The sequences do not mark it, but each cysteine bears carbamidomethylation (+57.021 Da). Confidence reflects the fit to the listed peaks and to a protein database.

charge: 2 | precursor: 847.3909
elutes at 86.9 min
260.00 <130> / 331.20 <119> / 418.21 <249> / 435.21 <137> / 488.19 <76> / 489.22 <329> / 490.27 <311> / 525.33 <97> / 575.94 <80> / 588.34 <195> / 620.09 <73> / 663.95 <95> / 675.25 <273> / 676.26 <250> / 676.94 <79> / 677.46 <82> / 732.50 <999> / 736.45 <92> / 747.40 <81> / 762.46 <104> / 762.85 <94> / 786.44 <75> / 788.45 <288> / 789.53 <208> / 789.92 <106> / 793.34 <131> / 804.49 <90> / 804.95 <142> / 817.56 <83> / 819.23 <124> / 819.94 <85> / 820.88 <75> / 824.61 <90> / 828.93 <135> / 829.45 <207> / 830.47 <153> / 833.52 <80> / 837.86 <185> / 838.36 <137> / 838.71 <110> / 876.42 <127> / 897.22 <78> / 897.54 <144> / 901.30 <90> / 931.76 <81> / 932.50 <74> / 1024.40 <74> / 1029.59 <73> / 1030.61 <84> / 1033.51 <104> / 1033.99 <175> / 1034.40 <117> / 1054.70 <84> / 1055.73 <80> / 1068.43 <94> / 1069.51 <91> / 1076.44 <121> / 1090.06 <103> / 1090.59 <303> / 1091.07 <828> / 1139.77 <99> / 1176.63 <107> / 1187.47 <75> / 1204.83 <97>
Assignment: YNINIGDDEGLPMSR (confident, 99%)
Mods: none; Molecular formula: C71H112N20O26S; Monoisotopic mass: 1692.7777 Da; Share of listed intensity explained: 10%; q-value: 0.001; Precursor neutral mass: 1692.767 Da; Residues whose order the peaks leave open: Y1-I5, D7-E9, G10-R15
Fragment ions:
260.00 <130> [b2-H2O] / 331.20 <119> [unassigned] / 418.21 <249> [unassigned] / 435.21 <137> [unassigned] / 488.19 <76> [b4-NH3] / 489.22 <329> [unassigned] / 490.27 <311> [unassigned] / 525.33 <97> [unassigned] / 575.94 <80> [unassigned] / 588.34 <195> [unassigned] / 620.09 <73> [unassigned] / 663.95 <95> [unassigned] / 675.25 <273> [b6] / 676.26 <250> [unassigned] / 676.94 <79> [unassigned] / 677.46 <82> [unassigned] / 732.50 <999> [unassigned] / 736.45 <92> [unassigned] / 747.40 <81> [unassigned] / 762.46 <104> [unassigned] / 762.85 <94> [unassigned] / 786.44 <75> [unassigned] / 788.45 <288> [unassigned] / 789.53 <208> [unassigned] / 789.92 <106> [unassigned] / 793.34 <131> [unassigned] / 804.49 <90> [unassigned] / 804.95 <142> [unassigned] / 817.56 <83> [unassigned] / 819.23 <124> [unassigned] / 819.94 <85> [unassigned] / 820.88 <75> [unassigned] / 824.61 <90> [unassigned] / 828.93 <135> [unassigned] / 829.45 <207> [unassigned] / 830.47 <153> [unassigned] / 833.52 <80> [unassigned] / 837.86 <185> [unassigned] / 838.36 <137> [precursor-H2O^2+] / 838.71 <110> [unassigned] / 876.42 <127> [unassigned] / 897.22 <78> [unassigned] / 897.54 <144> [unassigned] / 901.30 <90> [unassigned] / 931.76 <81> [unassigned] / 932.50 <74> [unassigned] / 1024.40 <74> [unassigned] / 1029.59 <73> [unassigned] / 1030.61 <84> [unassigned] / 1033.51 <104> [unassigned] / 1033.99 <175> [unassigned] / 1034.40 <117> [b9] / 1054.70 <84> [unassigned] / 1055.73 <80> [unassigned] / 1068.43 <94> [unassigned] / 1069.51 <91> [unassigned] / 1076.44 <121> [y10] / 1090.06 <103> [unassigned] / 1090.59 <303> [unassigned] / 1091.07 <828> [unassigned] / 1139.77 <99> [unassigned] / 1176.63 <107> [unassigned] / 1187.47 <75> [b11-NH3] / 1204.83 <97> [unassigned]

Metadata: Source organism: Prymnesium parvum. Sample conditions: strain: 12B1; material: lyophilized cell pellet; extract: tryptic peptides (urea/SDS lysate). The enzyme used for digestion was trypsin. These are CID spectra acquired on Orbitrap Fusion. The fragment scans are low resolution (about ±0.5 m/z).